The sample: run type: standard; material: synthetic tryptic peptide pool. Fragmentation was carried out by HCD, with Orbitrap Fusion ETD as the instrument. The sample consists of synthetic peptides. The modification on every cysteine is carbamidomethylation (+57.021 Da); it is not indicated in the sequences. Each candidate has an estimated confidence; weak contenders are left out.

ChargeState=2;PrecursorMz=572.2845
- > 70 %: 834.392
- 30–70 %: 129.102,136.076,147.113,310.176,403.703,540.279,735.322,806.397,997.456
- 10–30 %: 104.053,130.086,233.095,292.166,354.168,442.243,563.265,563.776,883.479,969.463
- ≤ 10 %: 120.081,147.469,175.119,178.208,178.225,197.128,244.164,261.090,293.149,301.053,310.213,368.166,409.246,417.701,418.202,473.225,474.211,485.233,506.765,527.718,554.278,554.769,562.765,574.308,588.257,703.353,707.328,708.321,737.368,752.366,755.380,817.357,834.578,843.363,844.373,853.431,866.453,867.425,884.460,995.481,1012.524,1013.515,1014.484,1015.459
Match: MEGRNFVYK
Assignment confidence: firm
Formula: C51H78N14O14S
Calculated monoisotopic mass: 1142.5543 Da
Precursor error: +0.2 ppm
Backbone bonds with an ion: 7 of 8
Observed mass: 1142.554 Da
Order not shown by the fragments: G3-R4
Fragment matches: imm M (104.05), imm F (120.08), y1-H2O (129.10), y1-NH3 (130.09), imm Y (136.08), y1 (147.11), a2 (233.10), b2 (261.09), y2-H2O (292.17), y2-NH3 (293.15), y2 (310.18), b6^2 (368.17), y3 (409.25), b7^2 (417.70), y7^2 (442.24), b4 (474.21), y8^2 (506.77), parent-NH3^2 (563.78), b5 (588.26), a6 (707.33), a6 iso1 (708.32), b6 (735.32), a7 (806.40), b7 (834.39), y7-NH3 (866.45), y7 (883.48), a8 (969.46), b8 (997.46), y8 (1012.52), y8 iso1 (1013.52)